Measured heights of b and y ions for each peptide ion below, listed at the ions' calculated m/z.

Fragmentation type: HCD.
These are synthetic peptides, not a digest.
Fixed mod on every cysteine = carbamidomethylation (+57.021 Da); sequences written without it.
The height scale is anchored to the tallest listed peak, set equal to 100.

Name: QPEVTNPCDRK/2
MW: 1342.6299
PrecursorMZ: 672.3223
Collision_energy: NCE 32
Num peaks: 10
303.214 32 y2
445.711 14 y7^2+
495.245 9 y8^2+
599.269 82 b10^2+
608.293 14 y10^2+
675.324 100 y5
789.367 45 y6
890.415 86 y7
989.483 9 y8
1118.526 32 y9

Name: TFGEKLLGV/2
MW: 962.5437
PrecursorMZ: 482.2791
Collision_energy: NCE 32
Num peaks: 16
118.086 22 y1
175.108 37 y2
249.123 35 b2
288.192 4 y3
306.145 6 b3
401.276 4 y4
423.740 2 b8^2+
431.755 4 y8^2+
435.187 5 b4
529.371 21 y5
563.282 3 b5
676.366 16 b6
715.435 100 y7
789.451 10 b7
846.472 8 b8
862.503 8 y8

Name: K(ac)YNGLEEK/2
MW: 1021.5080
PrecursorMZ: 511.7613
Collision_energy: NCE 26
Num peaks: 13
147.113 11 y1
276.155 19 y2
334.176 27 b2
405.198 10 y3
448.219 12 b3
505.241 5 b4
518.282 4 y4
575.304 25 y5
618.325 4 b5
689.346 100 y6
747.367 5 b6
852.410 39 y7
876.410 3 b7

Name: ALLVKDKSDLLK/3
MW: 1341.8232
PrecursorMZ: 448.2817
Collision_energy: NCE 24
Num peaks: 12
147.113 4 y1
185.128 17 b2
298.213 3 b3
373.281 2 y3
473.782 12 y8^2+
485.782 1 b9^2+
523.316 25 y9^2+
575.340 2 y5
579.858 100 y10^2+
636.400 11 y11^2+
818.462 3 y7
946.557 2 y8

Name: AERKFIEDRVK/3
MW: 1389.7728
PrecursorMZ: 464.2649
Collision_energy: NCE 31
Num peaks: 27
147.113 8 y1
201.087 6 b2
201.645 4 y3^2+
246.181 3 y2
259.158 8 y4^2+
316.679 43 b5^2+
323.680 3 y5^2+
357.188 14 b3
373.221 30 b6^2+
380.222 22 y6^2+
402.282 13 y3
437.743 6 b7^2+
453.756 7 y7^2+
485.283 30 b4
495.256 8 b8^2+
517.309 42 y4
517.803 2 y8^2+
573.307 19 b9^2+
595.854 10 y9^2+
622.841 9 b10^2+
632.352 62 b5
646.352 100 y5
660.375 15 y10^2+
759.436 26 y6
874.478 2 b7
906.504 3 y7
989.505 3 b8

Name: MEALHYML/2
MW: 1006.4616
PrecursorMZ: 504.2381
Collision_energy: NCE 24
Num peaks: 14
132.102 30 y1
261.090 66 b2
263.142 12 y2
332.127 11 b3
373.171 31 b6^2+
426.206 4 y3
438.691 15 b7^2+
445.212 1 b4
563.265 16 y4
582.270 15 b5
676.349 12 y5
745.334 42 b6
747.386 100 y6
876.428 80 y7

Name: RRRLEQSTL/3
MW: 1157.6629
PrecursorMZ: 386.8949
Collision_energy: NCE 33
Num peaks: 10
132.102 100 y1
157.108 7 b2^2+
233.150 21 y2
235.159 11 b3^2+
291.701 17 b4^2+
356.222 86 b5^2+
420.252 84 b6^2+
423.738 9 y7^2+
463.768 23 b7^2+
514.291 9 b8^2+

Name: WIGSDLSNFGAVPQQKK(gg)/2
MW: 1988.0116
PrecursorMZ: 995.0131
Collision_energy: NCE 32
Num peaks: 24
261.156 6 y1
300.171 6 b2
357.192 2 b3
389.251 18 y2
444.224 2 b4
517.309 8 y3
559.251 6 b5
645.368 2 y4
672.335 3 b6
742.421 100 y5
841.489 9 y6
845.431 2 y15^2+
873.410 1 b8
912.526 2 y7
969.548 12 y8
1020.479 2 b9
1116.616 6 y9
1148.537 1 b11
1230.659 5 y10
1247.605 2 b12
1317.691 7 y11
1430.775 2 y12
1545.802 1 y13
1689.855 4 y15